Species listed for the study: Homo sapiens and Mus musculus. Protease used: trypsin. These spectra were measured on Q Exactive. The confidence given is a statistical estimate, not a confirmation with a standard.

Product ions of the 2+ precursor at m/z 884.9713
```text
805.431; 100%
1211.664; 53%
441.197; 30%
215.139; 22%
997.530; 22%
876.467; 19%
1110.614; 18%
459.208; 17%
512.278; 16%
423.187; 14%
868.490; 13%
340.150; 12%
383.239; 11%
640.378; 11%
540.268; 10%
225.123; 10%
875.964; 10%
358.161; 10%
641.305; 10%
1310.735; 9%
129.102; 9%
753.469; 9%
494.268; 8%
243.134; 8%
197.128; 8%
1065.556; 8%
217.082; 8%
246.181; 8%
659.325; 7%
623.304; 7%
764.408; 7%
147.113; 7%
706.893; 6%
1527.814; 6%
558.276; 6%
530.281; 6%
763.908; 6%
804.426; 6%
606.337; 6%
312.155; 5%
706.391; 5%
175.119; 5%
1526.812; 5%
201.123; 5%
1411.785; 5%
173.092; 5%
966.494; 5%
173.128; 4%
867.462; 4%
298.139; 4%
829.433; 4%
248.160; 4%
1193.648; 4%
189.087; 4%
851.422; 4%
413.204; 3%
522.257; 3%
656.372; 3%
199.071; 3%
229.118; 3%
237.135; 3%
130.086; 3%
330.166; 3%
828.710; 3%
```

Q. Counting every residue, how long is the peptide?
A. The peptide has 15 residues.

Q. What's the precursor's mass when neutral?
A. 1767.928 Da, which is the difference m/z − 1.00728 multiplied by 2.

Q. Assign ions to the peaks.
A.
- 147.11: y1 +K
- 246.18: y2 +V
- 383.24: y3 +H
- 512.28: y4 +E
- 640.38: y5 +K
- 753.47: y6 +I
- 868.49: y7 +D
- 997.53: y8 +E
- 1110.61: y9 +L
- 1211.66: y10 +T
- 606.34: y10 2+
- 1310.74: y11 +V
- 1411.79: y12 +T
- 706.39: y12 2+
- 1526.81: y13 +D
- 763.91: y13 2+
- 243.13: b2 +EL
- 358.16: b3 +D
- 459.21: b4 +T
- 558.28: b5 +V
- 659.33: b6 +T
- 129.10: y1-H2O
- 130.09: y1-NH3
- 494.27: y4-H2O
- 1193.65: y10-H2O
- 225.12: b2-H2O
- 340.15: b3-H2O
- 441.20: b4-H2O
- 540.27: b5-H2O
- 215.14: a2
- 330.17: a3
- 530.28: a5
- 875.96: parent-H2O 2+
- 876.47: parent-NH3 2+
- 173.13: int(TV-CO)
- 189.09: int(DT-CO)
- 199.07: int(DT-H2O)
- 201.12: int(TV)
- 217.08: int(DT)
- 229.12: int(LD)
- 237.14: int(HV)
- 706.89: y12 2+ 13C
- 764.41: y13 2+ 13C
- 1527.81: y13 13C

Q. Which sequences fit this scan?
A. ELDTVTLEDIKEHVK
How sure: 0.99

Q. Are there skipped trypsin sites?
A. Yes, 1: after K11.

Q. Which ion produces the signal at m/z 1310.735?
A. The signal at m/z 1310.735 is annotated y11: the last 11 residues (VTLEDIKEHVK), charge 1+.